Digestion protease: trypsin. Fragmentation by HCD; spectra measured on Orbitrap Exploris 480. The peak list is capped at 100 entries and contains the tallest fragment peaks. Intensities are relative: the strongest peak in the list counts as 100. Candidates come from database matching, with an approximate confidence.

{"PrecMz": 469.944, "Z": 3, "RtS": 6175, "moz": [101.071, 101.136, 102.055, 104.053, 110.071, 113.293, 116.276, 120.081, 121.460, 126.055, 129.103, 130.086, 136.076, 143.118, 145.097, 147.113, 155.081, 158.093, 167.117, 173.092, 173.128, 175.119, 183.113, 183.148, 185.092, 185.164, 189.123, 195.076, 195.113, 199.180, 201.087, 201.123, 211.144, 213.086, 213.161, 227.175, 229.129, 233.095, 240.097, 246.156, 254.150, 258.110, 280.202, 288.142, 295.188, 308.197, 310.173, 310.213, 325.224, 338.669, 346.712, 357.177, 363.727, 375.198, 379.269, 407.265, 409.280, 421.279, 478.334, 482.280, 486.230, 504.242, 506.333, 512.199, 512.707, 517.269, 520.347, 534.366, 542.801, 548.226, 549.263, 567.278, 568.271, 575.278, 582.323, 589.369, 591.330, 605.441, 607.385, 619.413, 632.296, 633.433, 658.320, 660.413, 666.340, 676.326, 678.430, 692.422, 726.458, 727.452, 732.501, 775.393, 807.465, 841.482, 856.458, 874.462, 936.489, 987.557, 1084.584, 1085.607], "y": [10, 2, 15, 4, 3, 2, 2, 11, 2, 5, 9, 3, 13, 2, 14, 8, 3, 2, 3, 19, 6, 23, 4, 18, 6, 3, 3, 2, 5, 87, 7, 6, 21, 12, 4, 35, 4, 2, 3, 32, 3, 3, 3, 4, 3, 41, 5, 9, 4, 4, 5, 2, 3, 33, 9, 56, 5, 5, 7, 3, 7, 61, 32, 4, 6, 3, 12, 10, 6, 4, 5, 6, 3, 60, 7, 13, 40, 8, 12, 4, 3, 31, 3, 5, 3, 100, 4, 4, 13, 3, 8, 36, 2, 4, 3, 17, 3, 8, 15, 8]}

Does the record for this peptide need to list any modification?
No modification to report.

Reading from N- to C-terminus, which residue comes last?
R = arginine.

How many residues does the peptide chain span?
Peptide length = 13 residues.

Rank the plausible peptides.
LLPPLVVTAEEAR, probability 99%

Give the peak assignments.
102.055,immonium E
145.097,TA-CO internal
155.081,TA-H2O internal
158.093,y1-NH3
167.117,PP-CO internal
173.092,TA internal
173.128,VT-CO internal
175.119,y1
183.113,VT-H2O internal
183.148,LP-CO internal
185.164,LV-CO internal
195.113,PP internal
199.180,a2
201.087,AE internal
201.123,VT internal
211.144,LP internal
213.161,LV internal
227.175,b2
229.129,y2-NH3
246.156,y2
288.142,y5²⁺
308.197,LPP internal
310.213,PLV internal
338.669,y6²⁺
375.198,y3
407.265,PPLV internal
409.280,PLVV internal
421.279,b4
486.230,y4-H2O
504.242,y4
506.333,PPLVV internal
534.366,b5
542.801,y10²⁺
575.278,y5
582.323,y11-H2O²⁺
591.330,y11²⁺
605.441,a6
607.385,PPLVVT internal
633.433,b6
658.320,y6-H2O
676.326,y6
732.501,b7
775.393,y7
856.458,y8-H2O
874.462,y8

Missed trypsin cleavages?
No.

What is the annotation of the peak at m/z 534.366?
The peak at m/z 534.366 belongs to b5, i.e. the first 5 residues (LLPPL), charge 1+.